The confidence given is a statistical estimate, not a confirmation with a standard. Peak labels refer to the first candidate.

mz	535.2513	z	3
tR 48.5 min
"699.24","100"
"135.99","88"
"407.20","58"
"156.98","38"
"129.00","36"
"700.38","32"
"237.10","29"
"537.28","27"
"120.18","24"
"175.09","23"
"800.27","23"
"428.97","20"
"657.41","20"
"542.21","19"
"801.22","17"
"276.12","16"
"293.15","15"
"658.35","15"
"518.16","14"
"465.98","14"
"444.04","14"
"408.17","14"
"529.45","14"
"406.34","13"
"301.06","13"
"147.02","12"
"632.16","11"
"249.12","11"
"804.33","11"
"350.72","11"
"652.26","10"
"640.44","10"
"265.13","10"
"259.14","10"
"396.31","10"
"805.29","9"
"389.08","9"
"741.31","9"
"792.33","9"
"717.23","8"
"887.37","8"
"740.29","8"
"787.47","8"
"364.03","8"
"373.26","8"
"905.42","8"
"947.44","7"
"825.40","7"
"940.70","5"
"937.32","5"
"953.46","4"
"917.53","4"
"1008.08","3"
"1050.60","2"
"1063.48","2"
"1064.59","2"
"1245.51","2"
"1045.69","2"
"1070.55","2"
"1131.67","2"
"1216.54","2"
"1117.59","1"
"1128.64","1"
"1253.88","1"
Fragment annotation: 135.99 = immonium Y | 156.98 = y1-18 | 175.09 = y1 | 259.14 = y2-17 | 276.12 = y2 | 301.06 = b3 | 389.08 = y3-18 | 407.20 = y3 | 408.17 = y3 isotope | 518.16 = y4-18 | 529.45 = prec-18^3 | 542.21 = b5 | 652.26 = y10^2 | 699.24 = y5 | 700.38 = y5 isotope | 800.27 = y6 | 804.33 = b7 | 887.37 = b8-18 | 905.42 = b8 | 947.44 = y7
Call: GDKQLDFTYEMTR
Confidence: very high, 99%
Next best: none found
PTMs: none
Formula: C69H106N18O24S
Mass error: -1.7 ppm
Share of listed intensity explained: 54%
Backbone bonds with an ion: 8 of 12
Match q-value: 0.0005
Organism: Mus musculus
Order not shown by the fragments: G1-K3, Q4-L5, Y9-E10

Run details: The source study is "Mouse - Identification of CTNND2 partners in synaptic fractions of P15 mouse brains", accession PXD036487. Organism(s): Mus musculus. The digestion used trypsin. Instrument and fragmentation method: Orbitrap Fusion, HCD. Expect fragment mass errors of up to 0.5 m/z.